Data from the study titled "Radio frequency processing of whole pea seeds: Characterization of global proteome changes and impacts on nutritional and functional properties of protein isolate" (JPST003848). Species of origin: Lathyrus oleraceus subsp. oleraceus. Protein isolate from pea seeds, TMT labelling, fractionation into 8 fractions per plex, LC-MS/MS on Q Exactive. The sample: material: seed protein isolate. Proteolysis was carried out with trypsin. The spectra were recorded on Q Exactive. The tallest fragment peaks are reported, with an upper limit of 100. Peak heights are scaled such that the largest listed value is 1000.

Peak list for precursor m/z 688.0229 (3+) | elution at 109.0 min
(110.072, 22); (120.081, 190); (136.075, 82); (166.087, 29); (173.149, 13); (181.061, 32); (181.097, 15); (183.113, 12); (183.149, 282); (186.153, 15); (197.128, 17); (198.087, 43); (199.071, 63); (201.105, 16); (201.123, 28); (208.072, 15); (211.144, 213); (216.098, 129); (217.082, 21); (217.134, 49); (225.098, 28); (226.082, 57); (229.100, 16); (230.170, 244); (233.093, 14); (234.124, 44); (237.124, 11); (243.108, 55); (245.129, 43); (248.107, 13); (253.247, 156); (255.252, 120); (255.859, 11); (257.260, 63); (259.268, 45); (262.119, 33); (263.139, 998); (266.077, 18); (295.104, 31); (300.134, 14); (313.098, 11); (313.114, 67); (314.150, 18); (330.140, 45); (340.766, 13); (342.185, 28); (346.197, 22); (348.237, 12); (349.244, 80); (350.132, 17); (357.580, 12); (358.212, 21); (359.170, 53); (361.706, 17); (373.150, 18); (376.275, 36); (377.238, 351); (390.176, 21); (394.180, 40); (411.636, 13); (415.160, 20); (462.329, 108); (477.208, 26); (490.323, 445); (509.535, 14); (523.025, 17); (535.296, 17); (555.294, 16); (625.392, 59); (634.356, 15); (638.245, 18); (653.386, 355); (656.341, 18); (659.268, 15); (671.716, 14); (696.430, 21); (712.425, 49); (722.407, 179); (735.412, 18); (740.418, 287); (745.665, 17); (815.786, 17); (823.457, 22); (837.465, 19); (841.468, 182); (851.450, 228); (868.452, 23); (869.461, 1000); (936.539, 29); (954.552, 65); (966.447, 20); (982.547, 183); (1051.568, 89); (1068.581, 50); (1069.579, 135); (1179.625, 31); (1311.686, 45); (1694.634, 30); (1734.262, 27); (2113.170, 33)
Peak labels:
166.087 y1
263.139 y2
394.180 y3
377.238 b1
490.323 b2
653.386 b3
740.418 b4
869.461 b5
982.547 b6
1069.579 b7
1311.686 b9
245.129 y2-H2O
722.407 b4-H2O
851.450 b5-H2O
1051.568 b7-H2O
1179.625 b8-H2O
349.244 a1
462.329 a2
625.392 a3
712.425 a4
841.468 a5
954.552 a6
183.113 internal IS-H2O
183.149 internal PI-CO
198.087 internal SQ-H2O
199.071 internal SE-H2O
201.105 internal MP-CO
201.123 internal IS
211.144 internal PI
216.098 internal SQ
217.082 internal SE
229.100 internal MP
234.124 internal NF-CO
243.108 internal QN
262.119 internal NF
330.140 internal SQN
342.185 internal PIM
358.212 internal FPI
359.170 internal NFP
390.176 internal QNF
477.208 internal SQNF
120.081 imm. F
136.075 imm. Y
230.170 intact tag
Possible sequences: {"(+229.16)-FIYSEISQNFPIMPF": 0.99}
Formula: C97[13C]4H145N18[15N]O25S
Monoisotopic mass: 2061.0484 Da
Error: -0.8 ppm
Intensity explained: 82%
Source protein: ERBB-3 BINDING PROTEIN 1 (KIW84_056729, A0A9D4X406)
Protein positions: 261-275
Protein's organism: Pisum sativum
Peptide ends: one end was not made by the enzyme
Order taken from the database: Q8-N9, F10-I12